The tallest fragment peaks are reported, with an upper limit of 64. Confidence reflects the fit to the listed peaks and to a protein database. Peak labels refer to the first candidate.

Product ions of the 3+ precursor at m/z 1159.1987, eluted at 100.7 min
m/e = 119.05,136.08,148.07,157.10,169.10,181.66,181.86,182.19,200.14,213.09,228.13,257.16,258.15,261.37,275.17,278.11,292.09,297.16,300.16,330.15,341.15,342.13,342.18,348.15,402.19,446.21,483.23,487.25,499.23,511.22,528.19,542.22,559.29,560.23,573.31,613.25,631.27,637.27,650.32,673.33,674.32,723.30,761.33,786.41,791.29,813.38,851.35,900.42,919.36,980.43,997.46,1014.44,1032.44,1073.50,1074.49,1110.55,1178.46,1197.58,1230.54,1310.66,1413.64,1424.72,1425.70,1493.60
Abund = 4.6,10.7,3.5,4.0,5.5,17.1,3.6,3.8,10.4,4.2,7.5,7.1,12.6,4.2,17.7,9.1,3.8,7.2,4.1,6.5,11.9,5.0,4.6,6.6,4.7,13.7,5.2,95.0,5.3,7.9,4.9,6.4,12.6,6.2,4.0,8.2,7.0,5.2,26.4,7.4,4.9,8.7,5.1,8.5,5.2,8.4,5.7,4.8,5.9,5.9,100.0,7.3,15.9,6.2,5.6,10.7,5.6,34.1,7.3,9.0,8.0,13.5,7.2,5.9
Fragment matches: immonium Y (136.08), internal PA (169.10), internal NI-CO (200.14), internal DP (213.09), internal NI (228.13), y(2)-H2O (257.16), y(2)-NH3 (258.15), y(2) (275.17), internal YN (278.11), internal PDQ (341.15), internal NIN (342.18), internal PSY (348.15), internal PAYN (446.21), y(4) (487.25), y(8)++ (499.23), internal PSYY (511.22), b(6)-H2O (542.22), internal PAYNI (559.29), b(6) (560.23), b(7)-H2O (613.25), b(7) (631.27), y(5) (650.32), internal PAYNIN (673.33), internal PSYYPD (723.30), y(6) (813.38), y(7) (900.42), b(9) (919.36), y(8)-NH3 (980.43), y(8) (997.46), b(10)-H2O (1014.44), b(10) (1032.44), y(9) (1110.55), y(10) (1197.58), y(11) (1310.66), y(12) (1424.72), b(14) (1493.60)
ID: GTDTGQAC(+57.02)QIQM(+15.99)ADPAYNINISLPSYYPDQK
ID confidence: fair, 80%
Other contenders: GTDTGQAC(+57.02)QIQMSDPAYNINISLPSYYPDQK [speculative, 5%]
Different peptides fit this precursor.
Measured neutral mass: 3474.574 Da

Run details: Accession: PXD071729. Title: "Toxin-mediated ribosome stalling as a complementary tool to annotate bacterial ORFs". The sample analysed here came from Mycobacterium tuberculosis H37Rv. The digest was prepared with trypsin. Instrument for these spectra: Orbitrap Eclipse.